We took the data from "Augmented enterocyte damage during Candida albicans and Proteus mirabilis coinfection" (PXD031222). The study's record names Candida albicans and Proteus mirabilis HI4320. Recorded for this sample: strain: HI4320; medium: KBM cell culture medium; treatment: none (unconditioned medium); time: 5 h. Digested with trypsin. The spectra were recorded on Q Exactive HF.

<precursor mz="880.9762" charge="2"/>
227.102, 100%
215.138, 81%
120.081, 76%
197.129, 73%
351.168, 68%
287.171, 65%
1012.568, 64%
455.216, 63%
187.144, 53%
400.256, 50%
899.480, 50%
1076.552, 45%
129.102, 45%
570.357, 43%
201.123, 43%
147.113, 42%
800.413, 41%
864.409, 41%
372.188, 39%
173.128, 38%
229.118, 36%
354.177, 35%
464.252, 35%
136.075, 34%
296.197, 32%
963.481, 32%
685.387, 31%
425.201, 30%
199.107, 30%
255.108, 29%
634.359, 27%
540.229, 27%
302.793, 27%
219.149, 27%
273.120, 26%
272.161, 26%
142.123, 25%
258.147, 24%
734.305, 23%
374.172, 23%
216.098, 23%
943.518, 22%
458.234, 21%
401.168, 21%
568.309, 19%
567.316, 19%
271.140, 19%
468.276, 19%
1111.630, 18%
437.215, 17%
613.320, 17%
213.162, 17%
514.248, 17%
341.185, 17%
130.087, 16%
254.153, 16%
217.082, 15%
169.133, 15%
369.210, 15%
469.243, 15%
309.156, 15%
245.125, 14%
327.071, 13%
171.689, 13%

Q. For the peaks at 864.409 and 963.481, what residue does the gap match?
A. Spacing 99.072 -> valine (V), residue mass 99.068.

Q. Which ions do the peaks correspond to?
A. 147.113 y1 +K; 351.168 y3 +GM(+15.99); 464.252 y4 +I; 634.359 y6 +GL; 864.409 y8 +DD; 963.481 y9 +V; 1076.552 y10 +L; 215.138 b2 +LT; 685.387 b7; 1012.568 b10 +LVD; 129.102 y1-H2O; 130.087 y1-NH3; 287.171 y3-CH4SO; 400.256 y4-CH4SO; 570.357 y6-CH4SO; 800.413 y8-CH4SO; 899.480 y9-CH4SO; 1111.630 y11-CH4SO; 197.129 b2-H2O; 296.197 b3-H2O; 568.309 b6-H2O; 187.144 a2; 255.108 internal GNT-H2O; 258.147 internal TVG; 271.140 internal VGN; 273.120 internal GNT; 372.188 internal TVGN; 401.168 internal DDGL

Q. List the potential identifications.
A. LTVGNTVLVDDGLIGM(+15.99)K
Confidence: high
Also possible: none found

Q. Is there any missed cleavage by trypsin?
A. No missed sites.

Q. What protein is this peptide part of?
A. Pyruvate kinase (pykF, B4EWN5, Proteus mirabilis), residues 117 to 133.

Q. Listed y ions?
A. y1, y3, y4, y6, y8, y9 and y10.

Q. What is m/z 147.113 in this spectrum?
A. Ion y1 is the peak at m/z 147.113: the last residue (K), charge 1+.